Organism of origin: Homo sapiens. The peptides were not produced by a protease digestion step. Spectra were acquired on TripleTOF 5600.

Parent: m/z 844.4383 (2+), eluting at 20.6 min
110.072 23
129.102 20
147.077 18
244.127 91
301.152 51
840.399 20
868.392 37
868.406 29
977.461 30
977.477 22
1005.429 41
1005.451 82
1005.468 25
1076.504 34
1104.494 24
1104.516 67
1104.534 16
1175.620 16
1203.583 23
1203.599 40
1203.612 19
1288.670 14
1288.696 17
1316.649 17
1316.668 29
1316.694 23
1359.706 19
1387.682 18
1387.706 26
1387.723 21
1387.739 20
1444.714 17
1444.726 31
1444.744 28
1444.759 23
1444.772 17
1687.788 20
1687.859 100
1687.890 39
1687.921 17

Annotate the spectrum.
110.072  immonium H
147.077  y1
244.127  y2
301.152  y3
840.399  a7
868.392  b7
977.461  a8
1005.451  b8
1104.516  b9
1203.583  b10
1288.670  a11
1316.668  b11
1359.706  a12
1387.706  b12
1444.726  b13
1687.859  precursor

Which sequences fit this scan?
* ESNARYFHVVIAGPQ	almost certain